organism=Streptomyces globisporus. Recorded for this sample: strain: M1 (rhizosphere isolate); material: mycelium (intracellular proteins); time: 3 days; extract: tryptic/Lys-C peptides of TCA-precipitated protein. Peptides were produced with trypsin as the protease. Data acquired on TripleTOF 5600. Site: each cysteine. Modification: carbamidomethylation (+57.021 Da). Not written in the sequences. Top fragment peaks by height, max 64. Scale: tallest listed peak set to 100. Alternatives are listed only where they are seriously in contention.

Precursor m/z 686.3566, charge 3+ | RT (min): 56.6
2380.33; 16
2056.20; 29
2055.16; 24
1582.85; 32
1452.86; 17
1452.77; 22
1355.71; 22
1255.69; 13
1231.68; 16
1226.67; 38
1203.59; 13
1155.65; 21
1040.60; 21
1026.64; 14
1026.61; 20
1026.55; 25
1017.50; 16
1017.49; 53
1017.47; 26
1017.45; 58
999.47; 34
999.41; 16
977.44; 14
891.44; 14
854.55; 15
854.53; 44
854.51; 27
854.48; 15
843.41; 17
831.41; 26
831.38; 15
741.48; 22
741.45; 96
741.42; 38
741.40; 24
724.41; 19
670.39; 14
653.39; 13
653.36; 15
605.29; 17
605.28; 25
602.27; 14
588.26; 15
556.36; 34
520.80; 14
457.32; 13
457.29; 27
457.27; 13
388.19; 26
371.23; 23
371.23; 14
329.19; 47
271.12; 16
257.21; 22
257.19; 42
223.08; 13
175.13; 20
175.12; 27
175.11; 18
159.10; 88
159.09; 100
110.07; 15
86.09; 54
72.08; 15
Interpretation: MGSGKGSPEWWIANVKPGR [90%]
PTMs: none
Elemental formula: C92H141N27O25S
Calculated mass: 2056.0313 Da
Error: +8.1 ppm
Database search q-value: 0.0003
Organism: Streptomyces globisporus
Residues the ladder does not order: M1-S7, P17-G18
Assigned peaks:
2380.33; 16 <?>
2056.20; 29 <?>
2055.16; 24 <?>
1582.85; 32 <?>
1452.86; 17 <?>
1452.77; 22 <y12>
1355.71; 22 <y11>
1255.69; 13 <?>
1231.68; 16 <?>
1226.67; 38 <y10>
1203.59; 13 <?>
1155.65; 21 <?>
1040.60; 21 <y9>
1026.64; 14 <?>
1026.61; 20 <?>
1026.55; 25 <?>
1017.50; 16 <?>
1017.49; 53 <?>
1017.47; 26 <?>
1017.45; 58 <b10>
999.47; 34 <?>
999.41; 16 <?>
977.44; 14 <?>
891.44; 14 <?>
854.55; 15 <?>
854.53; 44 <y8>
854.51; 27 <?>
854.48; 15 <?>
843.41; 17 <?>
831.41; 26 <?>
831.38; 15 <b9>
741.48; 22 <?>
741.45; 96 <?>
741.42; 38 <y7>
741.40; 24 <?>
724.41; 19 <y7-NH3>
670.39; 14 <y6>
653.39; 13 <?>
653.36; 15 <y6-NH3>
605.29; 17 <?>
605.28; 25 <b7>
602.27; 14 <b11 2+>
588.26; 15 <?>
556.36; 34 <y5>
520.80; 14 <y9 2+>
457.32; 13 <?>
457.29; 27 <y4>
457.27; 13 <?>
388.19; 26 <?>
371.23; 23 <?>
371.23; 14 <y7 2+>
329.19; 47 <y3>
271.12; 16 <?>
257.21; 22 <?>
257.19; 42 <?>
223.08; 13 <?>
175.13; 20 <?>
175.12; 27 <y1>
175.11; 18 <?>
159.10; 88 <?>
159.09; 100 <immonium W>
110.07; 15 <?>
86.09; 54 <?>
72.08; 15 <immonium V>